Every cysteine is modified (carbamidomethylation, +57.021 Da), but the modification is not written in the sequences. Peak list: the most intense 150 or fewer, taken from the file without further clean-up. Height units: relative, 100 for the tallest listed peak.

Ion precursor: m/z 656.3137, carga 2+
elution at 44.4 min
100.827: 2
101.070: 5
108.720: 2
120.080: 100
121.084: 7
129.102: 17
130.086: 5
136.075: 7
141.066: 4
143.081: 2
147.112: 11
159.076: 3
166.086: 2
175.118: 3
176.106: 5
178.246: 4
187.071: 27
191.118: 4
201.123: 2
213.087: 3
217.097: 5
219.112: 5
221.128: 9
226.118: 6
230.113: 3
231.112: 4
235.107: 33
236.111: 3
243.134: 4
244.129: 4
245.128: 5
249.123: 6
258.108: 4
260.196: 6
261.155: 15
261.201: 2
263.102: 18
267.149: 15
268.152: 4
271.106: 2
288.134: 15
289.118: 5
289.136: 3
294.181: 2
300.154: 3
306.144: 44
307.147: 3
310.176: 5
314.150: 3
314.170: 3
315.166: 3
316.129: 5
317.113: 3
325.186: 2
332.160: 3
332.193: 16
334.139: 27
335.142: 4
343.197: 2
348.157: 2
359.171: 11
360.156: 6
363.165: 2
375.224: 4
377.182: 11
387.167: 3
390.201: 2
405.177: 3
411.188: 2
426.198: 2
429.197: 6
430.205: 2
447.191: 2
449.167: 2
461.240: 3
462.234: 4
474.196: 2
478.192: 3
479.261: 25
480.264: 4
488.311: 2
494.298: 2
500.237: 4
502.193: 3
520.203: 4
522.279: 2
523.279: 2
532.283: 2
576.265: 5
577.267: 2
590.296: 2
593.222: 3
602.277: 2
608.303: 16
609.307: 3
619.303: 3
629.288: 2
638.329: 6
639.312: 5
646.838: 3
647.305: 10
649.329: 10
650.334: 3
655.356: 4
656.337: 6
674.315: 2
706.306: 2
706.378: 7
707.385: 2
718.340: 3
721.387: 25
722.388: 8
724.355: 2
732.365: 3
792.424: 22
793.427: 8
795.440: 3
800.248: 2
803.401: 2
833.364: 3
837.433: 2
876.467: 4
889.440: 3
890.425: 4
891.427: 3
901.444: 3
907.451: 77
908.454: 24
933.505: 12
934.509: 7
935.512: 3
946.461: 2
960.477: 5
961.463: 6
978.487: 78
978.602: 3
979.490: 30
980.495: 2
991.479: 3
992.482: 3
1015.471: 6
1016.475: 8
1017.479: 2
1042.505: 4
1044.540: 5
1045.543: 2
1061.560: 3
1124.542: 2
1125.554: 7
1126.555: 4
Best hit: ADFADALEFANK
Est. probability: 99%
Formula: C59H86N14O20
Calculated monoisotopic mass: 1310.6143 Da
Mass error: -1.1 ppm
Share of listed intensity explained: 67%
Backbone bonds with an ion: 10 of 11
Observed mass: 1310.613 Da
Residues whose order the peaks leave open: A1-D2
Explained peaks:
  120.080 imm. F
  978.487 y9
  907.451 y8
  306.144 a3
  235.107 internal DF-CO
  979.490 y9 isotope
  334.139 b3
  187.071 b2
  721.387 y6
  479.261 y4
  908.454 y8 isotope
  792.424 y7
  263.102 internal DF
  129.102 y1-H2O
  332.193 y3
  608.303 y5
  261.155 y2
  147.112 y1
  647.305 parent-H2O++
  793.427 y7 isotope
  722.388 y6 isotope
  1125.554 y10
  121.084 imm. F isotope
  429.197 internal DALE
  961.463 y9-NH3
  219.112 internal FA
  960.477 y9-H2O
  316.129 b3-H2O
  130.086 y1-NH3
  480.264 y4 isotope
  244.129 y2-NH3
  462.234 y4-NH3
  520.203 b5
  335.142 b3 isotope
  1126.555 y10 isotope
  258.108 internal ADA
  890.425 y8-NH3
  243.134 internal LE
  191.118 internal FA-CO
  405.177 b4
  609.307 y5 isotope
  236.111 internal DF-CO isotope
  315.166 y3-NH3
  307.147 a3 isotope
  889.440 y8-H2O
  387.167 b4-H2O
  461.240 internal ALEF
  159.076 a2
  833.364 b8
  502.193 b5-H2O
  891.427 y8-NH3 isotope
  300.154 internal DAL
  314.170 internal ALE
  980.495 y9 2nd isotope
  390.201 internal LEF
  590.296 y5-H2O
  348.157 internal EFA
  449.167 internal DFAD
Likely interfering peptide: FTQGGLSMLDIK [z=2] - b2 249.123, y2 260.196, y3 375.224, b3 377.182, y4 488.311, y6 706.378, y9 933.505, y10 1061.560

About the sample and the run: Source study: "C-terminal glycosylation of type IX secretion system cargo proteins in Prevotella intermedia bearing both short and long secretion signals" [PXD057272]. Sample from Prevotella intermedia ATCC 25611 = DSM 20706. Sample details: strain: ATCC 25611; medium: brain-heart infusion and tryptic soy broth with hemin, vitamin K and cysteine; time: 24 h growth. Enzyme: trypsin. Spectra from Orbitrap Fusion Lumos, fragmentation method HCD.